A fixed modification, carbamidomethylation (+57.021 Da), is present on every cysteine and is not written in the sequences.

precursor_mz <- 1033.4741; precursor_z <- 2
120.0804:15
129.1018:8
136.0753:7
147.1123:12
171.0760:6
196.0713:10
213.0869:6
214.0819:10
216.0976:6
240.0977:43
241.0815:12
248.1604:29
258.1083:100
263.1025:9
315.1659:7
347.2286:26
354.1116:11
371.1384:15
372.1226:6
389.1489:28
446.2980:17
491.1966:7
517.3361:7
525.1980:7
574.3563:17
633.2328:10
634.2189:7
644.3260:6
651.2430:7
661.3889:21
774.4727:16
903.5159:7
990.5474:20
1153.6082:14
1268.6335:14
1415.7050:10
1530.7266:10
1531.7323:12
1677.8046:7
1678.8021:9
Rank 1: [+42.0106]-TNMFDFDYSELSGAVVTK
Confidence: 60%
Other candidates: something else, 40%
Peak labels: {"imm. F": 120.0804, "y(1)-H2O": 129.1018, "imm. Y": 136.0753, "y(1)": 147.1123, "int SGA": 216.0976, "b(2)-H2O": 240.0977, "b(2)-NH3": 241.0815, "y(2)": 248.1604, "b(2)": 258.1083, "int FD": 263.1025, "int SGAV": 315.1659, "y(3)": 347.2286, "b(3)-H2O": 371.1384, "b(3)-NH3": 372.1226, "b(3)": 389.1489, "y(4)": 446.2980, "y(5)": 517.3361, "int FDFD": 525.1980, "y(6)": 574.3563, "b(5)-H2O": 633.2328, "b(5)-NH3": 634.2189, "b(5)": 651.2430, "y(7)": 661.3889, "y(8)": 774.4727, "y(9)": 903.5159, "y(10)": 990.5474, "y(11)": 1153.6082, "y(12)": 1268.6335, "y(13)": 1415.7050, "y(14)": 1530.7266, "y(14) isotope": 1531.7323, "y(15)": 1677.8046, "y(15) isotope": 1678.8021}

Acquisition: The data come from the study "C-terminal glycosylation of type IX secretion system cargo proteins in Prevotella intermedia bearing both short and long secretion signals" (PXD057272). Biological source: Prevotella intermedia ATCC 25611 = DSM 20706. Digestion of the proteins employed trypsin. Data were collected on Orbitrap Fusion Lumos.